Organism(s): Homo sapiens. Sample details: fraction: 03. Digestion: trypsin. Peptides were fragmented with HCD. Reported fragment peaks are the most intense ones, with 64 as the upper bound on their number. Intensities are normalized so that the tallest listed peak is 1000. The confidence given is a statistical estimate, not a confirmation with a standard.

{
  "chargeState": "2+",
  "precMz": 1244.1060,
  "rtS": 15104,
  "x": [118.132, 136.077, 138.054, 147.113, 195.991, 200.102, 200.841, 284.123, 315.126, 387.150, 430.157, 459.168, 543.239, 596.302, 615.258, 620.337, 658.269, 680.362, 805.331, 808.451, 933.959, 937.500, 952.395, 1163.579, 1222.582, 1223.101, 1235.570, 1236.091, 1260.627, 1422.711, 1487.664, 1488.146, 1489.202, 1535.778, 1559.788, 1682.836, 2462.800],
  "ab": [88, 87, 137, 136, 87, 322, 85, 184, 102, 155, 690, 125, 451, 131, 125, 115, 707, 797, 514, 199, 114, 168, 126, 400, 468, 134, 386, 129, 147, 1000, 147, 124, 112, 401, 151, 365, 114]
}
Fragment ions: y1 +K = 147.11; y6 = 680.36; y7 +K = 808.45; y8 +E = 937.50; y13 = 1422.71; y14 +I = 1535.78; y15 +F = 1682.84; b2 +(carb)-GV = 200.10; b3 +D = 315.13; b4 +D = 430.16; b5 +L = 543.24; b6 +D = 658.27; b7 +F = 805.33; b8 +F = 952.40; precursor-NH3 2+ = 1235.57; internal DDLD = 459.17; imm(Y) = 136.08
Candidate: (carb)-GVDDLDFFIGDEAIEKPTYATK
P(correct): 0.99
Mods: carbamylation on the N-terminus
Chemical formula: C112H167N25O39
Theoretical neutral mass: 2486.1853 Da
Species: Homo sapiens